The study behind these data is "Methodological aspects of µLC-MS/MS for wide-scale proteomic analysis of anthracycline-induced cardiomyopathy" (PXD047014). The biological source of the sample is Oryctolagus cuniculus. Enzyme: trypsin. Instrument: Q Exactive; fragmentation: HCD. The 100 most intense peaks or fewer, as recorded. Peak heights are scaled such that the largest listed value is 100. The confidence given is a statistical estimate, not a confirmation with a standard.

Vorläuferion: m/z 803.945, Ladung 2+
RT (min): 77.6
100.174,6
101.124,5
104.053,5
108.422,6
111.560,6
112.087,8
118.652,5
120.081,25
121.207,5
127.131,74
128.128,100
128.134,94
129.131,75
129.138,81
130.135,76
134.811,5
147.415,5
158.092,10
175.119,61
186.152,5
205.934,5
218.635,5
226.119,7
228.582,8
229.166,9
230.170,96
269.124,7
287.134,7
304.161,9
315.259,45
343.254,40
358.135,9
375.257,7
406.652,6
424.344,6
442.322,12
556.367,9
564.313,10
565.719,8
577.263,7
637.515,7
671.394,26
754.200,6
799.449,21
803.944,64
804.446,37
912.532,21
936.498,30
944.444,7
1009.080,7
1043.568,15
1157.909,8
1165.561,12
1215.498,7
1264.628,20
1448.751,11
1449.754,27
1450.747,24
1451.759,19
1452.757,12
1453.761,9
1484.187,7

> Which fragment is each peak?
104.053	Imm-M
112.087	Imm-R-NH3
120.081	Imm-F
127.131	reporter ion
128.128	reporter ion
128.134	reporter ion
129.131	reporter ion
129.138	reporter ion
130.135	reporter ion
158.092	y1-NH3
175.119	y1
230.170	intact tag
287.134	y2-NH3
304.161	y2
315.259	a1
343.254	b1
358.135	int NDQ
442.322	b2
556.367	b3
564.313	y4
671.394	b4
799.449	b5
803.944	parent²⁺
804.446	parent²⁺ isotope
912.532	b6
936.498	y7
1043.568	b7
1165.561	y9
1264.628	y10

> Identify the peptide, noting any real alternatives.
(tmt)-IVNDQLMFLER
P(correct): 99%

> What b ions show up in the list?
b1, b2, b3, b4, b5, b6 and b7.